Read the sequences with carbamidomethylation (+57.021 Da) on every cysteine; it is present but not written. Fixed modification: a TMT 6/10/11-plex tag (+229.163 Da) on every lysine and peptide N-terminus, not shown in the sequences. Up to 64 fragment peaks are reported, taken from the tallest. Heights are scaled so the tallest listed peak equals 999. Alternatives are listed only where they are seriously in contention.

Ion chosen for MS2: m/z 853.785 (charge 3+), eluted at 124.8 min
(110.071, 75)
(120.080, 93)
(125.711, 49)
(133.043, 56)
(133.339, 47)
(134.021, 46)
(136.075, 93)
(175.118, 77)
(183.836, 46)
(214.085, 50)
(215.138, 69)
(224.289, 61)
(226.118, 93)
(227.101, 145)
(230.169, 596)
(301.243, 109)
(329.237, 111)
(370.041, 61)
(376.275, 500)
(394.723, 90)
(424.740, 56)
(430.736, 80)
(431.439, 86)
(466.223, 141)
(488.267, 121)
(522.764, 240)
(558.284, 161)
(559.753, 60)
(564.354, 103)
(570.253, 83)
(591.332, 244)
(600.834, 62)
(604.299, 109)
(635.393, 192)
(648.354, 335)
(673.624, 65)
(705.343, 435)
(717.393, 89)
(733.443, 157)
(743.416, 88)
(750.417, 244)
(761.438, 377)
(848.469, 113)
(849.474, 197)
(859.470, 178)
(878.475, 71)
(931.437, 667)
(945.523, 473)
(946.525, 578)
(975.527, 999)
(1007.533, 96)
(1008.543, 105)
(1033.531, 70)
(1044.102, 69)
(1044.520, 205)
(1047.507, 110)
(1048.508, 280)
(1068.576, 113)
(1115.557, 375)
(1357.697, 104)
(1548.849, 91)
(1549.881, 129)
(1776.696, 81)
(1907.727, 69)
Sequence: MGGETPELALEQVPQDASTK, probability 0.99
Modifications: only the fixed ones
Precursor neutral mass: 2558.333 Da
Annotation:
y1: 376.275
y3: 564.354
y4: 635.393
y5: 750.417
y6: 878.475
y7: 975.527
y7^2: 488.267
b4: 604.299
b5: 705.343
b7: 931.437
b8: 1044.520
b9: 1115.557
y6-H2O^2: 430.736
intact tag: 230.169

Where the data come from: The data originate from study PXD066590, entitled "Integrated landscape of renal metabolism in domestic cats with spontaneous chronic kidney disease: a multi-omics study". Material from Felis catus was analysed. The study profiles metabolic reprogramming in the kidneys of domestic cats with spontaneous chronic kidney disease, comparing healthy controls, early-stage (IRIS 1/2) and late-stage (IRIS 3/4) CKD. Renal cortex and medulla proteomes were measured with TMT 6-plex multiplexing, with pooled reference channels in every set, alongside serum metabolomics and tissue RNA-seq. Sample details: material: kidney cortex. Proteolysis: trypsin. Mass spectrometer used: Orbitrap Fusion Lumos.